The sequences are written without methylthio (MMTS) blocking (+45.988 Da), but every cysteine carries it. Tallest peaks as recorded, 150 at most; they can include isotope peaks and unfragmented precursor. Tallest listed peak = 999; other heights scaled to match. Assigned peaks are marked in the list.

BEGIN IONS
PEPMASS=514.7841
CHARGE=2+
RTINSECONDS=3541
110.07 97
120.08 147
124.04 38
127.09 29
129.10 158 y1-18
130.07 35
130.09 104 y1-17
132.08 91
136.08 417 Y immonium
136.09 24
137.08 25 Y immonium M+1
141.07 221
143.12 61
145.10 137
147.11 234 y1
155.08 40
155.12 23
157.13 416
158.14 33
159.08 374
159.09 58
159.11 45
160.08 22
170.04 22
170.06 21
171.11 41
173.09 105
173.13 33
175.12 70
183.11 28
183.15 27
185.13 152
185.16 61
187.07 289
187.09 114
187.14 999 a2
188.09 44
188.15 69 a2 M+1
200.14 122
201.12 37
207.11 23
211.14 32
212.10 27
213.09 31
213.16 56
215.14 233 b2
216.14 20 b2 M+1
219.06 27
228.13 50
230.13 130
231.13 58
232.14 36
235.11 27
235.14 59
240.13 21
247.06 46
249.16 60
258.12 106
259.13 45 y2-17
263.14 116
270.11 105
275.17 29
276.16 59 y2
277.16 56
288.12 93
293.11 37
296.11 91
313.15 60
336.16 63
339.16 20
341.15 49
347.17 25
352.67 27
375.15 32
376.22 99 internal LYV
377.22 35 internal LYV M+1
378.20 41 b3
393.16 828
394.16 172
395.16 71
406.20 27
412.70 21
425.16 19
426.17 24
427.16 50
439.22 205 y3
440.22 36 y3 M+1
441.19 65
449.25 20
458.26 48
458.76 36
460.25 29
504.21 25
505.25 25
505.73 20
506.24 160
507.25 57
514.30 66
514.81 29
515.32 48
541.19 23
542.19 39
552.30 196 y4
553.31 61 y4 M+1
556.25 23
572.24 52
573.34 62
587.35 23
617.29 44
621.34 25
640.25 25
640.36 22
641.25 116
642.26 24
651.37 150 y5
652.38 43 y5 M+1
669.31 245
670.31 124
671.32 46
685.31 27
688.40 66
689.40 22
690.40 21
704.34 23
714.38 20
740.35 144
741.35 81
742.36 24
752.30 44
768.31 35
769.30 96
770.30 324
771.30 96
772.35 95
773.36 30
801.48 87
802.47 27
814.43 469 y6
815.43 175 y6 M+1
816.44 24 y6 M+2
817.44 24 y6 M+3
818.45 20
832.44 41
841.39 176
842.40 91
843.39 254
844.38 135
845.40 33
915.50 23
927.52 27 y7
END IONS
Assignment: TLYVIYEK
Match confidence: 90%
Molecular formula: C50H77N9O14 | Monoisotopic mass: 1027.5590 Da | Mass error: -5.2 ppm | Protein: Immunity-related GTPase family M protein (Irgm, Q6AYC2) | Organism: Rattus norvegicus | Precursor neutral mass: 1027.554 Da
Another precursor seems to contribute: GETAYLPCK/2 at m/z 514.23, with b2 187.07, b3 288.12, y2 296.11, y3 393.16, y4 506.24, y5 669.31, y6 740.35, y7 841.39

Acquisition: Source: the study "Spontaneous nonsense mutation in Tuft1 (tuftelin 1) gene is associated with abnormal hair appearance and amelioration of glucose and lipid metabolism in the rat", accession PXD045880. Sample: Rattus norvegicus. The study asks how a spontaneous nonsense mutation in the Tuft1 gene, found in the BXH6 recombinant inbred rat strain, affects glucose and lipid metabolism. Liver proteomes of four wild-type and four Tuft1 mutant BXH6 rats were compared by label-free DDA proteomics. Sample conditions: strain: BXH6 recombinant inbred; material: liver; genotype: Tuft1 nonsense mutant. Proteolysis: trypsin. Mass spectrometer Orbitrap Exploris 480, fragmentation HCD.